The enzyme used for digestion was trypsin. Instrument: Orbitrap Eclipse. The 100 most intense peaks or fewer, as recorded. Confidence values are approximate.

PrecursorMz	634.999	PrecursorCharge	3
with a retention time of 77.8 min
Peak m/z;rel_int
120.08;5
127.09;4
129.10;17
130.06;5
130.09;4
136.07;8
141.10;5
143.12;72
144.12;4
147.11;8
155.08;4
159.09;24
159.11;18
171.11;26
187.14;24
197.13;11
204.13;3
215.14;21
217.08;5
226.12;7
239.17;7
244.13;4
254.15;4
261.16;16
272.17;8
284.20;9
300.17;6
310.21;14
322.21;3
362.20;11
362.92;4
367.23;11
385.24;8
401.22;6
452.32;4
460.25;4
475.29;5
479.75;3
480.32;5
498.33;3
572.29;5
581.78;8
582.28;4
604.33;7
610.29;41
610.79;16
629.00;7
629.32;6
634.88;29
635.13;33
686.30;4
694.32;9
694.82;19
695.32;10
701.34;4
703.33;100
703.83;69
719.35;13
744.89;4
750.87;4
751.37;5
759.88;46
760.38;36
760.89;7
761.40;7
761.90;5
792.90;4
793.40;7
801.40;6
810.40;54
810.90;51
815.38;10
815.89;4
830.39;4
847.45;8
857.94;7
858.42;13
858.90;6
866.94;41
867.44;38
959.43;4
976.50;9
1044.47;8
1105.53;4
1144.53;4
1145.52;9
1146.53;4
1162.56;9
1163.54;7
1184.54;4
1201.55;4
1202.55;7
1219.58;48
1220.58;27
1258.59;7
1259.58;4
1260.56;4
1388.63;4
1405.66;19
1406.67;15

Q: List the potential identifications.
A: GILTLWGGEEKDELTNK
Assignment confidence: 0.99

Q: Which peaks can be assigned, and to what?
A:
147.11 y1+
261.16 y2+
362.20 y3+
475.29 y4+
604.33 y5+
719.35 y6+
847.45 y7+
976.50 y8+
1105.53 y9+
1162.56 y10+
581.78 y10++
1219.58 y11+
610.29 y11++
1405.66 y12+
703.33 y12++
759.88 y13++
810.40 y14++
866.94 y15++
171.11 b2+
284.20 b3+
385.24 b4+
498.33 b5+
129.10 y1-H2O+
130.09 y1-NH3+
244.13 y2-NH3+
479.75 y8-H2O++
1145.52 y10-NH3+
1202.55 y11-NH3+
1388.63 y12-NH3+
694.32 y12-H2O++
694.82 y12-NH3++
750.87 y13-H2O++
751.37 y13-NH3++
801.40 y14-H2O++
857.94 y15-H2O++
367.23 b4-H2O+
480.32 b5-H2O+
143.12 a2+
629.00 prec-H2O+++
629.32 prec-NH3+++
187.14 internal LT-CO
197.13 internal LT-H2O
215.14 internal LT
272.17 internal LW-CO
300.17 internal LW
401.22 internal TLW
159.09 immonium W
144.12 a2+ isotope
582.28 y10++ isotope
610.79 y11++ isotope
695.32 y12-NH3++ isotope
703.83 y12++ isotope
760.38 y13++ isotope
810.90 y14++ isotope
867.44 y15++ isotope
1146.53 y10-NH3+ isotope
1220.58 y11+ isotope
1406.67 y12+ isotope

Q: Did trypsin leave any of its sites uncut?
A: The sequence shows 1: after K11.

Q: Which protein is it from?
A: Kelch repeat-containing protein (TGME49_229000, A0A125YP46), residues 239 to 255.